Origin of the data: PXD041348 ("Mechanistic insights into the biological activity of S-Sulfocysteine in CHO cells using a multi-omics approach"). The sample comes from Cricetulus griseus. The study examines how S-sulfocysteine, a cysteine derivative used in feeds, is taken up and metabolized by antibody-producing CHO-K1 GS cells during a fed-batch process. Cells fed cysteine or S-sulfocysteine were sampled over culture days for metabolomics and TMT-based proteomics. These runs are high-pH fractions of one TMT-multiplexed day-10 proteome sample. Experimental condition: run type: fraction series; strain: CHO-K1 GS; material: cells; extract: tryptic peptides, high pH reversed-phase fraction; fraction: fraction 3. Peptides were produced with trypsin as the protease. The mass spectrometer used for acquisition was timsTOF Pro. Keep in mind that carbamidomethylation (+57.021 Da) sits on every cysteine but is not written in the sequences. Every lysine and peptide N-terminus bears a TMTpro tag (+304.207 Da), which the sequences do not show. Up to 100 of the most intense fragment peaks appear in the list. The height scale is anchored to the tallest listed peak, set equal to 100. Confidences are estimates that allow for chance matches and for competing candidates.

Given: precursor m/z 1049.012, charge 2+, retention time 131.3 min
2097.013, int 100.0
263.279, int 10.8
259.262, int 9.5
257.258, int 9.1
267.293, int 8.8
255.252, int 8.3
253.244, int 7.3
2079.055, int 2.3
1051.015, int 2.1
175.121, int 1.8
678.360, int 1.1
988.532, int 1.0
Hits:
1. GCGVGQMDWTQDLGLR: about even
Assigned peaks:
m/z 175.121: y1
m/z 988.532: y8
m/z 678.360: b4
m/z 2097.013: prec